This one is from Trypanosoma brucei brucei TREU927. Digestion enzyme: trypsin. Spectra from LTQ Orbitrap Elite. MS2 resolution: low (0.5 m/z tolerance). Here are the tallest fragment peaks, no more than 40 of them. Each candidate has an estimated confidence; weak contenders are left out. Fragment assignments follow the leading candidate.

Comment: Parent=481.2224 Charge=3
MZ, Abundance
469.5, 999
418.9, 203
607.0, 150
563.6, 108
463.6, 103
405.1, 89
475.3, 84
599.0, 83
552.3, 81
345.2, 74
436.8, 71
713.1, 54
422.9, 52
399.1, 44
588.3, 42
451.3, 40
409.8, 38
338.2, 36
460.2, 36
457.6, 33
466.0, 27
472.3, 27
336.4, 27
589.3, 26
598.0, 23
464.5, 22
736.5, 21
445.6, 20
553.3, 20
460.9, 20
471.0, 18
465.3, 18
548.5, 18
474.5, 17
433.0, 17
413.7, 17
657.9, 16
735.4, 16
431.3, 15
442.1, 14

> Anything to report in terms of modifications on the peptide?
Yes; carbamidomethylation on C4.

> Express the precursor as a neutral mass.
With 1.00728 as the proton mass, (m/z − 1.00728) × 3 = 1440.645 Da.

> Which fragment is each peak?
* 338.2 = y2
* 451.3 = y3
* 552.3 = y4
* 345.2 = y5^2
* 418.9 = y6^2
* 563.6 = y8^2
* 607.0 = y9^2
* 405.1 = y9^3
* 460.2 = b4-NH3
* 475.3 = p-H2O^3
* 553.3 = y4+i

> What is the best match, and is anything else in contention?
QTSC(cam)EFHTIYR
Chance of being right: 99%

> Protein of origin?
LysM domain-containing protein (Tb05.45E22.300, Q57Z45), residues 426 to 436.

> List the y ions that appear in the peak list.
y2, y3, y4, y5, y6, y8 and y9.

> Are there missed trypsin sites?
The peptide contains none.